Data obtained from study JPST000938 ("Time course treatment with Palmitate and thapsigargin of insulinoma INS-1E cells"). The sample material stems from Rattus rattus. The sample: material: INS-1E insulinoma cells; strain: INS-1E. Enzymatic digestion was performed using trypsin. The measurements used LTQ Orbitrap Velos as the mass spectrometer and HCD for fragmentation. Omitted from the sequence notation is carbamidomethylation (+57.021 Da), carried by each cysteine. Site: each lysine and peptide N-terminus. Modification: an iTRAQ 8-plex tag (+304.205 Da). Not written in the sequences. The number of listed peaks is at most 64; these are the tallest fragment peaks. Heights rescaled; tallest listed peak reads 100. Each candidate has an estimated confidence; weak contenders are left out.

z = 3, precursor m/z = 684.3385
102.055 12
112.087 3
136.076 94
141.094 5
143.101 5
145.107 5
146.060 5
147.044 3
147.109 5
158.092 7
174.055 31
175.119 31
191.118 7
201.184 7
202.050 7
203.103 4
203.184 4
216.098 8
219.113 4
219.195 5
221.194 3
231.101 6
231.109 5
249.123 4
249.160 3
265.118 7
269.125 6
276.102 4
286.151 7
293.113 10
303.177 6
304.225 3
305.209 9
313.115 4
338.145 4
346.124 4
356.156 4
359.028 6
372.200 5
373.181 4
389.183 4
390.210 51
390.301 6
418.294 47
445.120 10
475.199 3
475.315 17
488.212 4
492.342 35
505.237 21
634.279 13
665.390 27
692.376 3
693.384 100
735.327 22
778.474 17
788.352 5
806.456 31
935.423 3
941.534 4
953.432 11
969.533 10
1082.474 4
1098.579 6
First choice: LGW[+31.9898]IYEFATEDSQR (0.90)
Modified residues: dioxidation on W3 | Molecular formula: C85[13C]7H135N22[15N]O30 | Matched intensity: 72% | Protein: Protein yippee-like (Ypel5, A6HA10) | Location: 80-93
Fragment matches:
- y1, 175.119
- y2, 303.177
- y3, 390.210
- y4, 505.237
- y5, 634.279
- y6, 735.327
- y8, 953.432
- y9, 1082.474
- b1, 418.294
- b2, 475.315
- b3, 693.384
- b5, 969.533
- b6, 1098.579
- y1-NH3, 158.092
- y2-NH3, 286.151
- y3-H2O, 372.200
- y3-NH3, 373.181
- y4-NH3, 488.212
- y7-H2O, 788.352
- y8-H2O, 935.423
- a1, 390.301
- a3, 665.390
- a5, 941.534
- int(FA-CO), 191.118
- int(TE-CO), 203.103
- int(SQ), 216.098
- int(FA), 219.113
- int(TE), 231.101
- int(YE-CO), 265.118
- int(GW[+31.9898]), 276.102
- int(YE), 293.113
- int(TED), 346.124
- int(GW[+31.9898]I), 389.183
- immonium E, 102.055
- immonium R-NH3, 112.087
- immonium Y, 136.076
- tag ion, 305.209